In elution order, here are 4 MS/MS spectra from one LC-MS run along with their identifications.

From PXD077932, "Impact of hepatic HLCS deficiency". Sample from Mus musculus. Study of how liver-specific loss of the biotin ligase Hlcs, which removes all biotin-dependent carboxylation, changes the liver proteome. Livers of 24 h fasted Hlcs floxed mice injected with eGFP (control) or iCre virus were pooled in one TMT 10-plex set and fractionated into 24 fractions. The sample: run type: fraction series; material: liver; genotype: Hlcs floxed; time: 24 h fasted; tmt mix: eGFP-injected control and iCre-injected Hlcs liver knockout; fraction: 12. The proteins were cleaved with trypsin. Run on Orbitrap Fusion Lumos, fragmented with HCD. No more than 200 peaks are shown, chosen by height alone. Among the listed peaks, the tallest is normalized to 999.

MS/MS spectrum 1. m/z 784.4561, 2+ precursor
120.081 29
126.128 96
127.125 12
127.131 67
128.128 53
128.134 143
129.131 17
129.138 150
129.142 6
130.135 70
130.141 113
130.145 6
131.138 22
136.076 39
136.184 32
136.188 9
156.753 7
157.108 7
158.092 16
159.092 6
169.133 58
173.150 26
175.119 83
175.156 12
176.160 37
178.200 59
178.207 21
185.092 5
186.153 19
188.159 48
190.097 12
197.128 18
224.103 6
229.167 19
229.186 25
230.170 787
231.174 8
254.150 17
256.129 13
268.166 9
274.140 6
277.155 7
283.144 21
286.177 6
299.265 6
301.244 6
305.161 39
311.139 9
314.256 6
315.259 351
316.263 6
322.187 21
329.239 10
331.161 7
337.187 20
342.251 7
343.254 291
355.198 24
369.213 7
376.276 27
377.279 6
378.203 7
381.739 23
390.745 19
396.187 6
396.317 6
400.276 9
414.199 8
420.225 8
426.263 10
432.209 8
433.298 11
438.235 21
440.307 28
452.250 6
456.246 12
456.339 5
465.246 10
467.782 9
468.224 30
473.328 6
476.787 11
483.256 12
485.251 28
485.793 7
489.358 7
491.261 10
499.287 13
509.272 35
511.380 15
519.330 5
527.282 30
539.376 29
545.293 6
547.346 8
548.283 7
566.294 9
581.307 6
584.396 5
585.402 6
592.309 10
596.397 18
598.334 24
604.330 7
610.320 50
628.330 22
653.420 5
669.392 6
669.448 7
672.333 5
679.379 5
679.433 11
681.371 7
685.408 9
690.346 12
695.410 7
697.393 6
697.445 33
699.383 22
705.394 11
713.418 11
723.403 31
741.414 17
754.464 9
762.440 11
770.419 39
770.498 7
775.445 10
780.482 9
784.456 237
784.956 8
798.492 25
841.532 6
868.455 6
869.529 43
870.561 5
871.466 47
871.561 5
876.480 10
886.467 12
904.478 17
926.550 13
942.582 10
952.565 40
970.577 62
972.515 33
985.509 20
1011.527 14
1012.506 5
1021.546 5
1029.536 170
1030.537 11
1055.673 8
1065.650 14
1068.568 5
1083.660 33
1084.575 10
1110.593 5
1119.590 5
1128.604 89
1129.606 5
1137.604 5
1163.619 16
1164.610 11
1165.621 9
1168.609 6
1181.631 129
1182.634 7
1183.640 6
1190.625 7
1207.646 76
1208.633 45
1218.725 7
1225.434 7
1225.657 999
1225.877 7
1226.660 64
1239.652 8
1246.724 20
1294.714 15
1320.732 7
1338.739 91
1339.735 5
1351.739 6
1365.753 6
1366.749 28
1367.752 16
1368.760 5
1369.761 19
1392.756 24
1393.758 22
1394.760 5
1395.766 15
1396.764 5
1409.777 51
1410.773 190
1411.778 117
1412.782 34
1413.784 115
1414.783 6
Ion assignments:
- 175.119: y1 +R
- 322.187: y2 +F
- 485.251: y3 +Y
- 598.334: y4 +L
- 699.383: y5 +T
- 770.419: y6 +A
- 871.466: y7 +T
- 972.515: y8 +T
- 1029.536: y9 +G
- 1128.604: y10 +V
- 1225.657: y11 +P
- 343.254: b1 +[+229.1629]-L
- 440.307: b2 +P
- 539.376: b3 +V
- 596.397: b4 +G
- 697.445: b5 +T
- 798.492: b6 +T
- 869.529: b7 +A
- 970.577: b8 +T
- 1083.660: b9 +L
- 1246.724: b10 +Y
- 157.108: y1-H2O
- 158.092: y1-NH3
- 305.161: y2-NH3
- 468.224: y3-NH3
- 581.307: y4-NH3
- 681.371: y5-H2O
- 1011.527: y9-H2O
- 1012.506: y9-NH3
- 1110.593: y10-H2O
- 1207.646: y11-H2O
- 1208.633: y11-NH3
- 604.330: y11-H2O++
- 679.433: b5-H2O
- 780.482: b6-H2O
- 952.565: b8-H2O
- 1065.650: b9-H2O
- 315.259: a1
- 511.380: a3
- 669.448: a5
- 770.498: a6
- 841.532: a7
- 942.582: a8
- 1055.673: a9
- 1218.725: a10
- 775.445: parent-H2O++
- 784.456: parent++
- 169.133: int PV-CO
- 197.128: int PV
- 254.150: int PVG
- 256.129: int TTA-H2O
- 268.166: int ATL-H2O
- 274.140: int TTA
- 277.155: int LY
- 283.144: int YF-CO
- 286.177: int ATL
- 311.139: int YF
- 331.161: int GTTA
- 355.198: int PVGT
- 378.203: int TLY
- 456.246: int PVGTT
- 527.282: int PVGTTA
- 120.081: Imm-F
- 136.076: Imm-Y
- 230.170: whole tag
- 126.128: reporter
- 127.125: reporter
- 127.131: reporter
- 128.128: reporter
- 128.134: reporter
- 129.131: reporter
- 129.138: reporter
- 129.142: reporter
- 130.135: reporter
- 130.141: reporter
- 130.145: reporter
- 131.138: reporter
- 231.174: whole tag 13C
- 316.263: a1 13C
- 784.956: parent++ 13C
- 1030.537: y9 13C
- 1129.606: y10 13C
- 1226.660: y11 13C
Assignment: [+229.1629]-LPVGTTATLYFR
Match confidence: 99%
Probable second peptide in the scan: [+229.1629]-VAFITGGGSGIGFR (2+, m/z 784.44): b2 400.276, b3 547.346, y11 1021.546, y12 1168.609, y13 1239.652, b13 1393.758

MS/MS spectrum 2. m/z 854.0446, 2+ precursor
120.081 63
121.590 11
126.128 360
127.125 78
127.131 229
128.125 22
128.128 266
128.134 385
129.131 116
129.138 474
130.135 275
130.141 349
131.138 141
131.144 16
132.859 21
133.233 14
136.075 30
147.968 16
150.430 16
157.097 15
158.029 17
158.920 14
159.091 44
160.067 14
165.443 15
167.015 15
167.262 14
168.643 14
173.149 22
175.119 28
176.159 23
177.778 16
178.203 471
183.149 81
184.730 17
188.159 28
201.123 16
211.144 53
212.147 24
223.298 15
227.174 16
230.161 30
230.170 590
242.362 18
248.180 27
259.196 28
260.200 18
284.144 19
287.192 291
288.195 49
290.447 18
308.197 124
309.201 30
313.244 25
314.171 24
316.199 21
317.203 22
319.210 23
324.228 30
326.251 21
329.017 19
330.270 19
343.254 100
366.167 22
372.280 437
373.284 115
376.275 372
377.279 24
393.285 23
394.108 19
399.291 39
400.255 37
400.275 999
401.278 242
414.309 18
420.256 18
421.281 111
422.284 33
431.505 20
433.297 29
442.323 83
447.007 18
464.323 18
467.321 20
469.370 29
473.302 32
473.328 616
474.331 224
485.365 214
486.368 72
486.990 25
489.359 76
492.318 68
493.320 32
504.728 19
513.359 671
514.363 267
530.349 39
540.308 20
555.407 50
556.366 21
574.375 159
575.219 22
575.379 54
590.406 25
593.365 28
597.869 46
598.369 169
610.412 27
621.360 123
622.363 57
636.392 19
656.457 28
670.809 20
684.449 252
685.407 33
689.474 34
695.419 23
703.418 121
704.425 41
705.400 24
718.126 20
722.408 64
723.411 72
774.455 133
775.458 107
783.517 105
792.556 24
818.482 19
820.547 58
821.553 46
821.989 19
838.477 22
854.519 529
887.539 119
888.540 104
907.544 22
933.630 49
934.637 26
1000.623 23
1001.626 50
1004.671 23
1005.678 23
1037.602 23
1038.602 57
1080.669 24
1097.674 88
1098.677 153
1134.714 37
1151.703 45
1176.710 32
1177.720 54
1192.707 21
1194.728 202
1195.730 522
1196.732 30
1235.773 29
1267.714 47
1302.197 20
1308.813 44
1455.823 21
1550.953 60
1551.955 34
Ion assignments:
- 376.275: y1 +K[+229.1629]
- 473.328: y2 +P
- 574.375: y3 +T
- 703.418: y4 +E
- 774.455: y5 +A
- 887.539: y6 +L
- 1000.623: y7 +I
- 1097.674: y8 +P
- 1194.728: y9 +P
- 597.869: y9++
- 287.192: b1 +[+229.1629]-G
- 400.275: b2 +I
- 513.359: b3 +I
- 610.412: b4 +P
- 820.547: b6 +PI
- 933.630: b7 +L
- 1004.671: b8 +A
- 556.366: y3-H2O
- 685.407: y4-H2O
- 1176.710: y9-H2O
- 259.196: a1
- 372.280: a2
- 485.365: a3
- 792.556: a6
- 183.149: int IP-CO
- 211.144: int IP
- 227.174: int II
- 308.197: int IPP
- 314.171: int LAE
- 324.228: int IIP
- 421.281: int IIPP
- 492.318: int PPILA
- 621.360: int PPILAE
- 230.170: whole tag
- 126.128: reporter
- 127.125: reporter
- 127.131: reporter
- 128.125: reporter
- 128.128: reporter
- 128.134: reporter
- 129.131: reporter
- 129.138: reporter
- 130.135: reporter
- 130.141: reporter
- 131.138: reporter
- 131.144: reporter
- 288.195: b1 13C
- 309.201: int IPP 13C
- 373.284: a2 13C
- 377.279: y1 13C
- 401.278: b2 13C
- 422.284: int IIPP 13C
- 474.331: y2 13C
- 486.368: a3 13C
- 493.320: int PPILA 13C
- 514.363: b3 13C
- 575.379: y3 13C
- 622.363: int PPILAE 13C
- 704.425: y4 13C
- 775.458: y5 13C
- 821.553: b6 13C
- 888.540: y6 13C
- 934.637: b7 13C
- 1005.678: b8 13C
Assignment: [+229.1629]-GIIPPILAETPK[+229.1629]
Match confidence: 99%

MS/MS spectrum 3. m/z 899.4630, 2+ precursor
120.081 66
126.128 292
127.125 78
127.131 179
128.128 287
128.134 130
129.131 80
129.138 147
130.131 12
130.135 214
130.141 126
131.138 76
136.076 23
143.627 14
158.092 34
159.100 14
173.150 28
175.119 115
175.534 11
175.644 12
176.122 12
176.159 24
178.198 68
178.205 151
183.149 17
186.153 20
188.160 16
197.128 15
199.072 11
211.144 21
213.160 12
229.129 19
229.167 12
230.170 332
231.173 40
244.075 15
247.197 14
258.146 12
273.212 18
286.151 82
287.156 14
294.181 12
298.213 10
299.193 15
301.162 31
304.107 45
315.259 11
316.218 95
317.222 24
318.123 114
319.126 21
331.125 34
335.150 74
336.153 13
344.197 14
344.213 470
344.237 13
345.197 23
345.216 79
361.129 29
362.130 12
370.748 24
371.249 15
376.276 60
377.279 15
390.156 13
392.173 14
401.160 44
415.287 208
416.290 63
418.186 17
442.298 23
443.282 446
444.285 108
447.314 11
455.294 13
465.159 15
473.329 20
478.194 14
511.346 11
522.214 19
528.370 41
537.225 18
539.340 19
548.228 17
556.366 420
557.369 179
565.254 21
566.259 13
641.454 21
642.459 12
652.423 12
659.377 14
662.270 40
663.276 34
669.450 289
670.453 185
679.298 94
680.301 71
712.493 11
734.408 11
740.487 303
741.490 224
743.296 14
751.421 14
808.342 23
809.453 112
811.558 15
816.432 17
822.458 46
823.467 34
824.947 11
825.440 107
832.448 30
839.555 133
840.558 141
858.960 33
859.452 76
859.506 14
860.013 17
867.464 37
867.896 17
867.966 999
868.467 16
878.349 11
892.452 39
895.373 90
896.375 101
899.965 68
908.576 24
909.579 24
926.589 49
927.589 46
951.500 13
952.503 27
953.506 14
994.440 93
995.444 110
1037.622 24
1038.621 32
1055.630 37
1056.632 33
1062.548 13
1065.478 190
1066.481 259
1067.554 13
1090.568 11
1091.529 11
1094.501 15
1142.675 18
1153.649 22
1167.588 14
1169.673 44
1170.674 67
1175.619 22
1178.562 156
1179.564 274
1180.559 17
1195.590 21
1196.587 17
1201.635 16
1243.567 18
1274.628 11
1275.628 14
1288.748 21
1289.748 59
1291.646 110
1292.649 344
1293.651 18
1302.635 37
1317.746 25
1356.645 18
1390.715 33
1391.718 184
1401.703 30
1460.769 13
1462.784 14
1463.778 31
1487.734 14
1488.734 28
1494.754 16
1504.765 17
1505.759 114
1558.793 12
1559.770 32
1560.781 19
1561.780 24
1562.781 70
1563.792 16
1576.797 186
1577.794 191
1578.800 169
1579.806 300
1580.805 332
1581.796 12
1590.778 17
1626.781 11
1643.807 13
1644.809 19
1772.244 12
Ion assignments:
- 175.119: y1 +R
- 335.150: y2 +C[+57.0215]
- 743.296: y5 +NFM[+15.9949]
- 344.213: b1 +[+229.1629]-N
- 443.282: b2 +V
- 556.366: b3 +L
- 669.450: b4 +L
- 740.487: b5 +A
- 839.555: b6 +V
- 926.589: b7 +S
- 1055.630: b8 +E
- 1169.673: b9 +N
- 1463.778: b11 +FM[+15.9949]
- 158.092: y1-NH3
- 318.123: y2-NH3
- 418.186: y3-CH4SO
- 465.159: y3-NH3
- 565.254: y4-CH4SO
- 679.298: y5-CH4SO
- 808.342: y6-CH4SO
- 895.373: y7-CH4SO
- 994.440: y8-CH4SO
- 1065.478: y9-CH4SO
- 1178.562: y10-CH4SO
- 1291.646: y11-CH4SO
- 1390.715: y12-CH4SO
- 539.340: b3-NH3
- 652.423: b4-NH3
- 908.576: b7-H2O
- 1037.622: b8-H2O
- 316.218: a1
- 415.287: a2
- 528.370: a3
- 641.454: a4
- 712.493: a5
- 811.558: a6
- 867.464: parent-CH4SO++
- 258.146: int AVS
- 298.213: int LLA
- 331.125: int SEN
- 478.194: int SENF
- 120.081: Imm-F
- 230.170: whole tag
- 126.128: reporter
- 127.125: reporter
- 127.131: reporter
- 128.128: reporter
- 128.134: reporter
- 129.131: reporter
- 129.138: reporter
- 130.131: reporter
- 130.135: reporter
- 130.141: reporter
- 131.138: reporter
- 176.122: y1 13C
- 231.173: whole tag 13C
- 317.222: a1 13C
- 319.126: y2-NH3 13C
- 336.153: y2 13C
- 345.216: b1 13C
- 416.290: a2 13C
- 444.285: b2 13C
- 557.369: b3 13C
- 566.259: y4-CH4SO 13C
- 642.459: a4 13C
- 670.453: b4 13C
- 680.301: y5-CH4SO 13C
- 741.490: b5 13C
- 840.558: b6 13C
- 896.375: y7-CH4SO 13C
- 909.579: b7-H2O 13C
- 927.589: b7 13C
- 995.444: y8-CH4SO 13C
- 1056.632: b8 13C
Assignment: [+229.1629]-NVLLAVSENFM[+15.9949]C[+57.0215]R
Match confidence: 99%

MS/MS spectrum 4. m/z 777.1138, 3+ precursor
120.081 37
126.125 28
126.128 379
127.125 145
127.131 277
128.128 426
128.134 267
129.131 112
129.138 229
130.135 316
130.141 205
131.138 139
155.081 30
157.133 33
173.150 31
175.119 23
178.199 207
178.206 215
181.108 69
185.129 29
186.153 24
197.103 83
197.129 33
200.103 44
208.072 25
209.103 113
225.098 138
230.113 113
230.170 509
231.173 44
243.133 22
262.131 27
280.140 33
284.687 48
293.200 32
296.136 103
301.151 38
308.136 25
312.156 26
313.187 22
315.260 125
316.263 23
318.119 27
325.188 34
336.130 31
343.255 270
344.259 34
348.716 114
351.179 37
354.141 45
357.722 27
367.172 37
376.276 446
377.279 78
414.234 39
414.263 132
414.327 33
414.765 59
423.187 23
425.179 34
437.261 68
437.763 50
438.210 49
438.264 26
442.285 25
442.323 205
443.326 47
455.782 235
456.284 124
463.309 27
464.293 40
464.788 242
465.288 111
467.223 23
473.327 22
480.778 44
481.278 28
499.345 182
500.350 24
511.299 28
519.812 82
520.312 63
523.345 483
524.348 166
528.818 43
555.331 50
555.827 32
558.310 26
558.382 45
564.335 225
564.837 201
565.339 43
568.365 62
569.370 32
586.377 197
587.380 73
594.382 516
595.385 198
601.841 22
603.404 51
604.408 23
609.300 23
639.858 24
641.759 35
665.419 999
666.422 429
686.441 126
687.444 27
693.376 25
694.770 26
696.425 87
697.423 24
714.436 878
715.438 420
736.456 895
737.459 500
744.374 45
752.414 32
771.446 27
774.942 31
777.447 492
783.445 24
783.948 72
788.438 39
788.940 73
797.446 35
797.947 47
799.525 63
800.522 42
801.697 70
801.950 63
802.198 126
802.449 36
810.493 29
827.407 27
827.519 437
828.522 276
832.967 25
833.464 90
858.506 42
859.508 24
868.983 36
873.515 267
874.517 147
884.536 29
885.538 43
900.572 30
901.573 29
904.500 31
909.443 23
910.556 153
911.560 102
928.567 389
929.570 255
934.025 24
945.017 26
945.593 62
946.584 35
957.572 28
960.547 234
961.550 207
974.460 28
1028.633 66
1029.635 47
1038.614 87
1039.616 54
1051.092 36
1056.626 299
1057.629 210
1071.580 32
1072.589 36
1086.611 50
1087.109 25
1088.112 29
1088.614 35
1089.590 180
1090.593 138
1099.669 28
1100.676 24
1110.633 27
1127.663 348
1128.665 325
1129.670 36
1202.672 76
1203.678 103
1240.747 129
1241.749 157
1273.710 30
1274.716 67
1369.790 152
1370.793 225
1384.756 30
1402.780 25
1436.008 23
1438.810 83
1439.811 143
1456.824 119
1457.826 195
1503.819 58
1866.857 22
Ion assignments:
- 376.276: y1 +K[+229.1629]
- 523.345: y2 +F
- 594.382: y3 +A
- 665.419: y4 +A
- 736.456: y5 +A
- 873.515: y6 +H
- 437.261: y6++
- 960.547: y7 +S
- 480.778: y7++
- 1089.590: y8 +E
- 1202.672: y9 +L
- 601.841: y9++
- 1273.710: y10 +A
- 343.255: b1 +[+229.1629]-L
- 442.323: b2 +V
- 499.345: b3 +G
- 586.377: b4 +S
- 714.436: b5 +Q
- 827.519: b6 +L
- 928.567: b7 +T
- 1056.626: b8 +Q
- 1127.663: b9 +A
- 1240.747: b10 +L
- 1369.790: b11 +E
- 1456.824: b12 +S
- 797.446: b13++ +H
- 832.967: b14++ +A
- 1071.580: y8-H2O
- 568.365: b4-H2O
- 696.425: b5-H2O
- 810.493: b6-NH3
- 910.556: b7-H2O
- 1038.614: b8-H2O
- 1110.633: b9-NH3
- 1438.810: b12-H2O
- 788.438: b13-H2O++
- 315.260: a1
- 414.327: a2
- 558.382: a4
- 686.441: a5
- 799.525: a6
- 900.572: a7
- 1028.633: a8
- 1099.669: a9
- 771.446: parent-NH3+++
- 157.133: int AL-CO
- 181.108: int HA-CO
- 185.129: int AL
- 197.103: int SH-CO
- 200.103: int QA
- 209.103: int HA
- 225.098: int SH
- 230.113: int TQ
- 243.133: int LE
- 280.140: int HAA
- 296.136: int SHA
- 301.151: int TQA
- 313.187: int QAL
- 336.130: int ESH-H2O
- 351.179: int HAAA
- 354.141: int ESH
- 367.172: int SHAA
- 414.234: int LTQA
- 425.179: int ESHA
- 467.223: int LESH
- 120.081: Imm-F
- 230.170: whole tag
- 126.125: reporter
- 126.128: reporter
- 127.125: reporter
- 127.131: reporter
- 128.128: reporter
- 128.134: reporter
- 129.131: reporter
- 129.138: reporter
- 130.135: reporter
- 130.141: reporter
- 131.138: reporter
- 231.173: whole tag 13C
- 316.263: a1 13C
- 344.259: b1 13C
- 377.279: y1 13C
- 437.763: y6++ 13C
- 438.264: y6++ 13C2
- 443.326: b2 13C
- 481.278: y7++ 13C
- 500.350: b3 13C
- 524.348: y2 13C
- 569.370: b4-H2O 13C
- 587.380: b4 13C
- 595.385: y3 13C
- 666.422: y4 13C
- 687.444: a5 13C
- 697.423: b5-H2O 13C
- 715.438: b5 13C
- 737.459: y5 13C
- 788.940: b13-H2O++ 13C
- 797.947: b13++ 13C
- 800.522: a6 13C
- 828.522: b6 13C
- 874.517: y6 13C
- 901.573: a7 13C
- 911.560: b7-H2O 13C
- 929.570: b7 13C
- 961.550: y7 13C
- 1029.635: a8 13C
- 1039.616: b8-H2O 13C
- 1057.629: b8 13C
- 1072.589: y8-H2O 13C
- 1090.593: y8 13C
- 1100.676: a9 13C
- 1128.665: b9 13C
- 1129.670: b9 13C2
- 1203.678: y9 13C
- 1241.749: b10 13C
- 1370.793: b11 13C
- 1439.811: b12-H2O 13C
- 1457.826: b12 13C
Assignment: [+229.1629]-LVGSQLTQALESHAAAFK[+229.1629]
Match confidence: 99%